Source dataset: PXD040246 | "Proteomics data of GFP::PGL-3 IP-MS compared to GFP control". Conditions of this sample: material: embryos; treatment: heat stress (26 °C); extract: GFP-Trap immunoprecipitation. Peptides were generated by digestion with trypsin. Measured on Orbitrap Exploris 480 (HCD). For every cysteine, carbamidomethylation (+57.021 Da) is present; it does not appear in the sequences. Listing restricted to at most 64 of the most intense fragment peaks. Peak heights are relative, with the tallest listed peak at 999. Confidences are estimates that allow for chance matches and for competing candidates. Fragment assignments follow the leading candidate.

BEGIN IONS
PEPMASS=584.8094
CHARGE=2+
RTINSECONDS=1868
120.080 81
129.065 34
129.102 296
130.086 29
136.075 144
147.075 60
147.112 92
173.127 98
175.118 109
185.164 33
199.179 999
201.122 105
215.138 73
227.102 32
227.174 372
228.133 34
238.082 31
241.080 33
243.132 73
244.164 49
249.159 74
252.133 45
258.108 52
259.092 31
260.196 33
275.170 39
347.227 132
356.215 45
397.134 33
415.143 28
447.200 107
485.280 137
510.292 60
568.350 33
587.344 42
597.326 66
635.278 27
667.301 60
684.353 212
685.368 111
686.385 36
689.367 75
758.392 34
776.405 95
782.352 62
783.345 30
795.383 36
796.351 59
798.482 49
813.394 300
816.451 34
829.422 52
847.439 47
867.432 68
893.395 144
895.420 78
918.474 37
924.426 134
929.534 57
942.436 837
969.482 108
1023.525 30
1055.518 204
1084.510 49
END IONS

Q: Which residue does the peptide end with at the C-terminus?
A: Lysine, i.e. K.

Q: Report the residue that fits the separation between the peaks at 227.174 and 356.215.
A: The gap equals 129.041 and corresponds to glutamate (E), which has a residue mass of 129.043.

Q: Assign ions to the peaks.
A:
- y1 +K, 147.112
- y2 +L, 260.196
- y3 +S, 347.227
- y4 +Y, 510.292
- y5 +S, 597.326
- y6 +S, 684.353
- y7 +E, 813.394
- y8 +E, 942.436
- y9 +L, 1055.518
- b2 +LL, 227.174
- b3 +E, 356.215
- y1-18, 129.102
- y1-17, 130.086
- y7-18, 795.383
- y8-18, 924.426
- a2, 199.179
- internal SL-28, 173.127
- internal SL, 201.122
- internal LE-28, 215.138
- internal EE-18, 241.080
- internal LE, 243.132
- internal EE, 259.092
- imm. Y, 136.075

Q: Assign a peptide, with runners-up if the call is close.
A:
1. LLEESSYSLK - 0.99

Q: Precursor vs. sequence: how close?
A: Taking 584.8084 as the calculated m/z, the error equals +1.6 ppm.

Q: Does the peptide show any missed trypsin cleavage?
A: It has none.

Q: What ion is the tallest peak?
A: m/z 199.179 corresponds to a2, i.e. the first 2 residues (LL), charge 1+, minus CO.